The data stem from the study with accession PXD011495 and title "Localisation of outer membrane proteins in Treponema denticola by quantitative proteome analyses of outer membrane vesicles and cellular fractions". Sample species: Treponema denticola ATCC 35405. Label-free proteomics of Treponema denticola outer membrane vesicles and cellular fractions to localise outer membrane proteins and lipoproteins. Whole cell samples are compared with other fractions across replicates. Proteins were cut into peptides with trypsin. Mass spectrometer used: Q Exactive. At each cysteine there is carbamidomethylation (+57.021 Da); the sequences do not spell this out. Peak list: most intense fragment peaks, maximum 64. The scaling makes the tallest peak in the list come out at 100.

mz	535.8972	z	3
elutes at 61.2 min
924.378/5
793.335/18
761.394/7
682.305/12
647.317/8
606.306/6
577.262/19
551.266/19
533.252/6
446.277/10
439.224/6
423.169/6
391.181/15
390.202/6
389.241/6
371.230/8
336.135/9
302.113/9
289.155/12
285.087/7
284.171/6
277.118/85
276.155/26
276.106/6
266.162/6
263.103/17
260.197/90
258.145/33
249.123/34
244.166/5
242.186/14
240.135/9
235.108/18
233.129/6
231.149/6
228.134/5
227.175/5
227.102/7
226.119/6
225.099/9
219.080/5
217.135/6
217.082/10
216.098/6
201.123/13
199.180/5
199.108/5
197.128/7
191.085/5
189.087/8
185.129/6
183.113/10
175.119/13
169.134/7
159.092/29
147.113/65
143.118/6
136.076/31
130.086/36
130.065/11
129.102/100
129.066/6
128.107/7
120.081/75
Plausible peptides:
  KSMGFMMSEWDEK: 99%
Mods: none; Formula: C69H104N16O22S3; Monoisotopic mass: 1604.6673 Da; Cleavages seen: 7 of 12
Peak assignments:
120.081: imm(F)
129.102: y(1)-18
130.086: y(1)-17
147.113: y(1)
159.092: imm(W)
199.108: b(2)-17
258.145: y(2)-18
276.155: y(2)
336.135: int(MGF)
391.181: y(3)
423.169: int(SMGF)
533.252: b(5)-18
551.266: b(5)
577.262: y(4)
682.305: b(6)
793.335: y(6)
924.378: y(7)